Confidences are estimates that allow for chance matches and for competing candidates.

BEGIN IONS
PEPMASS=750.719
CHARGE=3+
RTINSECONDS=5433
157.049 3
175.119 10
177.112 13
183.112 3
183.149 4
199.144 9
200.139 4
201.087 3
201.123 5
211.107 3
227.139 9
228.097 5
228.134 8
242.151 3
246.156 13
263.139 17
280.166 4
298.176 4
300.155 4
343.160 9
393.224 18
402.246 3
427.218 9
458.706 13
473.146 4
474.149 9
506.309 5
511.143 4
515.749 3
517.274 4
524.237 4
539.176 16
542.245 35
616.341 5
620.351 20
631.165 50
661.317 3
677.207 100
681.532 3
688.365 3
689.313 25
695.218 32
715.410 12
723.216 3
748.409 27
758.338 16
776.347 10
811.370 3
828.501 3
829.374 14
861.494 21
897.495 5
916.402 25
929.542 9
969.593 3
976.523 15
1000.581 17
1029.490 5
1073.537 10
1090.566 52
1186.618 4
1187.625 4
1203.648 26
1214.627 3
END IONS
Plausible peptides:
- [Delta:H(2)C(2)]-LSAEDFSASILNDLQNLFAR - 85%
- other - 15%
Mods: an acetaldehyde adduct on the N-terminus | Theoretical neutral mass: 2249.1328 Da | Intensity explained: 55% | Neutral mass: 2249.135 Da
Annotation:
- 175.119: y_1
- 246.156: y_2
- 393.224: y_3
- 506.309: y_4
- 620.351: y_5
- 748.409: y_6
- 861.494: y_7
- 976.523: y_8
- 1090.566: y_9
- 1203.648: y_10
- 227.139: b_2
- 298.176: b_3
- 427.218: b_4
- 542.245: b_5
- 689.313: b_6
- 776.347: b_7
- 1073.537: y_9-NH3
- 1186.618: y_10-NH3
- 280.166: b_3-H2O
- 524.237: b_5-H2O
- 758.338: b_7-H2O
- 829.374: b_8-H2O
- 916.402: b_9-H2O
- 1029.490: b_10-H2O
- 199.144: a_2
- 661.317: a_6
- 183.112: internal SI-H2O
- 200.139: internal LN-CO
- 201.087: internal AE
- 201.123: internal SI
- 228.134: internal LN
- 242.151: internal LQ
- 343.160: internal LND
- 1187.625: y_10-NH3 isotope

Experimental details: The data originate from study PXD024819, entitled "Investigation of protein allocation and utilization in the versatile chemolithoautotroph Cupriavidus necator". Species sampled: Cupriavidus necator H16. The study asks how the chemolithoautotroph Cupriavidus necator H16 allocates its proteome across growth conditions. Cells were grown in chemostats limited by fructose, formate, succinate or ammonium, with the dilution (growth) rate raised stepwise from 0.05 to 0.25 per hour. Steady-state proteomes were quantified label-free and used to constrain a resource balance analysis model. Experimental condition: strain: H16 (DSM 428); genome: GCA_000009285.2; material: whole cells; setting: chemostat steady state; medium: minimal medium, ammonium limitation (fructose carbon source); dilution rate: 0.20 per hour. Cleavage enzyme: trypsin. The peptide ions were fragmented by HCD; the mass spectrometer was Q Exactive HF.